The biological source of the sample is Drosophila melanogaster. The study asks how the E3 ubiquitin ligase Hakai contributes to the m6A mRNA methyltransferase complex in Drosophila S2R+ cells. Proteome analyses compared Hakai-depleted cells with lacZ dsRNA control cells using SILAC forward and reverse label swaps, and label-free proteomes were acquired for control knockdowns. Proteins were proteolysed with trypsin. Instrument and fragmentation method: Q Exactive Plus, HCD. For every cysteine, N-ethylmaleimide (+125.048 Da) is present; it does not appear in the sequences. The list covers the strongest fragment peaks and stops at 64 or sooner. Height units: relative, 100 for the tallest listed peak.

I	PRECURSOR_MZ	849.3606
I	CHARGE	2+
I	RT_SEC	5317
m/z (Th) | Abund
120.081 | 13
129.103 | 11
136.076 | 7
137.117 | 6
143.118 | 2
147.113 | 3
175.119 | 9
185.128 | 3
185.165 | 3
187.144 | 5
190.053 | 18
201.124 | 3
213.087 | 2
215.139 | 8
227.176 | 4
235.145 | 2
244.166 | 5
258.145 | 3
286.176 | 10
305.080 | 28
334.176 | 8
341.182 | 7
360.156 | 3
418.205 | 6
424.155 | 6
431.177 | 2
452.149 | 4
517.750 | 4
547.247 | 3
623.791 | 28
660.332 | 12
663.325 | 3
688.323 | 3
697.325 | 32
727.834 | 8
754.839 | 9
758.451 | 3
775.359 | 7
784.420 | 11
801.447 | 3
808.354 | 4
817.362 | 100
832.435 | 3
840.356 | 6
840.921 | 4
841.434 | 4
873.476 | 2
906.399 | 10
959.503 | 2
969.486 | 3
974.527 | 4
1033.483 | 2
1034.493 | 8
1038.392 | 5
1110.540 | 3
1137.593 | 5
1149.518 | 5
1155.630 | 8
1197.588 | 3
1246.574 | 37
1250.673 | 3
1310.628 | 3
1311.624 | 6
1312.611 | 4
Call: (ac)-M(ox)DFPDKMDLENER - 0.99
Chemical formula: C70H108N18O27S2; Error: -0.4 ppm; Explained intensity: 67%; Source protein: Conserved oligomeric Golgi complex subunit 8 (Cog8, Q9VKH0); Location: 1-13; Stretches of unproven order: N11-E12
Ion assignments:
120.081: immonium F
175.119: y1
190.053: b1
213.087: internal-PD
305.080: b2
341.182: internal-PDK
360.156: internal-DFP
418.205: y3
424.155: a3
452.149: b3
517.750: y8 2+
547.247: y4
623.791: y10 2+
660.332: y5
688.323: y11-H2O 2+
697.325: y11 2+
754.839: y12 2+
775.359: y6
817.362: p-CH4SO 2+
840.356: p-H2O 2+
906.399: y7
1034.493: y8
1038.392: b8
1149.518: y9
1246.574: y10